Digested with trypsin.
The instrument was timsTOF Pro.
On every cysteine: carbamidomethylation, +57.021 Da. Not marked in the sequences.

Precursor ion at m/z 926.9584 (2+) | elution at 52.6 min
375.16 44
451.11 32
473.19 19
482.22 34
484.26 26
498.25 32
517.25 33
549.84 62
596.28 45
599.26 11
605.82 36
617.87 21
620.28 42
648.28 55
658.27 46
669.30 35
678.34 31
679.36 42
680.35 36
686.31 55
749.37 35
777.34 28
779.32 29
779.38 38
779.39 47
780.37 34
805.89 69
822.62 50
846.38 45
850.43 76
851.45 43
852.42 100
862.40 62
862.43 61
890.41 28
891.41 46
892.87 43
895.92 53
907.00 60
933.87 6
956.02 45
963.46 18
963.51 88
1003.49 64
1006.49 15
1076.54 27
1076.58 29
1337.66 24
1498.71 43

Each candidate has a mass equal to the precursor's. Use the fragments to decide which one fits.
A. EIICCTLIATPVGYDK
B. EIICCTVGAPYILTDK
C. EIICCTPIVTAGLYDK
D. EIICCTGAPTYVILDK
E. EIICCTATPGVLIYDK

Answer: A
The matched b and y ions number 13 for A, 6 for B, 6 for C, 6 for D and 6 for E.

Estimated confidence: firm, 99%
Annotation:
y4 482.22
y6 678.34
y7 779.39
y8 850.43
y9 963.51
y10 1076.58
y12 1337.66
y13++ 749.37
y14++ 805.89
y15++ 862.43
b6 777.34
b7 890.41
b8 1003.49
b4-H2O 498.25
b5-H2O 658.27